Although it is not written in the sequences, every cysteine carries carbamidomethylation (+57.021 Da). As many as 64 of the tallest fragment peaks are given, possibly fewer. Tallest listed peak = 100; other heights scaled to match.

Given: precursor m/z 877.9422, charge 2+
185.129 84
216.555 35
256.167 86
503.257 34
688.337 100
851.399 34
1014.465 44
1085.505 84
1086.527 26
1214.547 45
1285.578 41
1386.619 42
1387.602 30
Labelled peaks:
b2: 185.13
b3: 256.17
y5: 503.26
y7: 688.34
y8: 851.40
y9: 1014.47
y10: 1085.51
y11: 1214.55
y12: 1285.58
y13: 1386.62
Peptide call: LAALTAEAYYGQGNNAK 99%
PTMs: none
Molecular formula: C77H119N21O26
Theoretical neutral mass: 1753.8635 Da
Mass error: +3.6 ppm
Intensity explained: 87%
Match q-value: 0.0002
Order taken from the database: L1-A2, G11-Q12, G13-K17

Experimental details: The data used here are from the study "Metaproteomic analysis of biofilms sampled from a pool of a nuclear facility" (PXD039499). Conditions of this sample: organism: biofilm bacterial community (Sphingomonas, Caulobacter, Acidovorax); material: biofilm scraped from pool wall; setting: storage pool for radioactive materials in a nuclear facility. For digestion, trypsin was used. Mass spectrometer used: Q Exactive HF.